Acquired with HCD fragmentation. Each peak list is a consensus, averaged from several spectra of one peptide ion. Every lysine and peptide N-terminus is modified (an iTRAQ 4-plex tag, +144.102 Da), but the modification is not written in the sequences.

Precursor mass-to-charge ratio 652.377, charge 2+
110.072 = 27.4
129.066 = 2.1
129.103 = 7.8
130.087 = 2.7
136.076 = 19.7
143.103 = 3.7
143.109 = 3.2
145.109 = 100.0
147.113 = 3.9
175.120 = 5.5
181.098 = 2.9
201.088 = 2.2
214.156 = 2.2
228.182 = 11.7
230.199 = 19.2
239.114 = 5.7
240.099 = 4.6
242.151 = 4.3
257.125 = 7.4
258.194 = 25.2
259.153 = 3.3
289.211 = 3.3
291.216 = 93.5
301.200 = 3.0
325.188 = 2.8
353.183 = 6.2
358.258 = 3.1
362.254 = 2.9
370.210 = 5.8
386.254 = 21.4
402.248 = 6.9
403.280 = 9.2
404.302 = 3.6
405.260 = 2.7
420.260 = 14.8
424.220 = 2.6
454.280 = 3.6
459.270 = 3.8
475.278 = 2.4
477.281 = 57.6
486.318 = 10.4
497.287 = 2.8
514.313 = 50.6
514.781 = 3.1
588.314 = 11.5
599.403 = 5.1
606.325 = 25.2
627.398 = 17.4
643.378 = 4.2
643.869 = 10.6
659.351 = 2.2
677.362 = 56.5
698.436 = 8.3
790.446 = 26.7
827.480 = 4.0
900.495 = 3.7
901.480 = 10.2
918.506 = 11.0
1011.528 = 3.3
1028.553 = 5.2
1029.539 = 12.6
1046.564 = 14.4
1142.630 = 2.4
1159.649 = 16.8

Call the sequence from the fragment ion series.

Precursor record: m/z 652.377 | charge 2+ | neutral mass 1302.739 Da.

Beginning at water plus a proton (19.018), read the y ions from the C-terminus:
y1 291.216: +272.198 = K(+144.10)
y2 420.260: +129.044 = E
y3 477.281: +57.021 = G
y4 606.325: +129.044 = E
y5 677.362: +71.037 = A
y6 790.446: +113.084 = L/I
y7 918.506: +128.060 = Q
y8 1046.564: +128.058 = Q
Spacing between the final y ion and MH+: 257.18 = L/I with the terminal +144.10

b ions: N-terminus first, starting mass one proton (1.007):
b1 258.194: +257.187 = L/I with the terminal +144.10
b2 386.254: +128.060 = Q
b3 514.313: +128.059 = Q
b4 627.398: +113.085 = L/I
b5 698.436: +71.038 = A
b6 827.480: +129.044 = E
How far from the last b ion to MH+ minus water? 458.26 = an unassigned stretch

We match the spectrum to IQQIAEGEK, calculated mass 1302.739 Da. Caveat: nothing in these steps tells L from I.

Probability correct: 0.99
Peak assignments: 291.216 -> y1; 420.260 -> y2; 477.281 -> y3; 606.325 -> y4; 677.362 -> y5; 790.446 -> y6; 918.506 -> y7; 1046.564 -> y8; 258.194 -> b1; 386.254 -> b2; 514.313 -> b3; 627.398 -> b4; 698.436 -> b5; 827.480 -> b6; 402.248 -> y2-H2O; 459.270 -> y3-H2O; 588.314 -> y4-H2O; 659.351 -> y5-H2O; 900.495 -> y7-H2O; 901.480 -> y7-NH3; 1028.553 -> y8-H2O; 1029.539 -> y8-NH3; 514.781 -> y8-H2O++; 497.287 -> b3-NH3; 230.199 -> a1; 358.258 -> a2; 486.318 -> a3; 599.403 -> a4; 643.378 -> precursor-H2O++; 643.869 -> precursor-NH3++; 201.088 -> internal AE; 214.156 -> internal QI-CO; 242.151 -> internal QI; 257.125 -> internal QQ; 370.210 -> internal QQI; 145.109 -> intact tag